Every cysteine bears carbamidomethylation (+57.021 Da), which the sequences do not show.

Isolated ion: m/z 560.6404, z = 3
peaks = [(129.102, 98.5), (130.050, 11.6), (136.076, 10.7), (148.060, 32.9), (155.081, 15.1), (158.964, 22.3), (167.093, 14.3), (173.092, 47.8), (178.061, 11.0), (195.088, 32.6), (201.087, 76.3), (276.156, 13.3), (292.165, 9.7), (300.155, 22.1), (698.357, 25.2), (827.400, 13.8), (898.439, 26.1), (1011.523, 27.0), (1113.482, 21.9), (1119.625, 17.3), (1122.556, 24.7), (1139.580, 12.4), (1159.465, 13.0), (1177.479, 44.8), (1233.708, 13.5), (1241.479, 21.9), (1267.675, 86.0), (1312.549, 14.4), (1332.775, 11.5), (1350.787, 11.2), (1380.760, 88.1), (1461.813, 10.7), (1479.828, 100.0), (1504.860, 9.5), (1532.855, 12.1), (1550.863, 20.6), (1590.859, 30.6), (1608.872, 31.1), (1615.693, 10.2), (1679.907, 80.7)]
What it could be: {"AEVLKQLAEKREHE": "high, 99%"}
PTMs: none
Calculated monoisotopic mass: 1678.9002 Da
Error: -0.5 ppm
Share of listed intensity explained: 64%
Bonds covered: 10 of 13
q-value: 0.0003
Source protein: Stathmin (STMN1, P16949)
Position in protein: 66-79
Protein's organism: Homo sapiens
Precursor neutral mass: 1678.899 Da
What each peak is:
- 148.060: y1
- 698.357: y5
- 827.400: y6
- 898.439: y7
- 1011.523: y8
- 1139.580: y9
- 1267.675: y10
- 1380.760: y11
- 1479.828: y12
- 1608.872: y13
- 201.087: b2
- 300.155: b3
- 1532.855: b13
- 130.050: y1-H2O
- 1122.556: y9-NH3
- 1461.813: y12-H2O
- 1590.859: y13-H2O
- 173.092: a2
- 1504.860: a13
- 1679.907: precursor

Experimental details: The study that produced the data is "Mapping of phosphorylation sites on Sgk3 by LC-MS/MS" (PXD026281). In terms of species, the sample is from Homo sapiens. The proteins had been digested by Glu-C. Spectrometer: Q Exactive. The peak lists were processed by MaxQuant, which moves fragments of known charge to their 1+ m/z.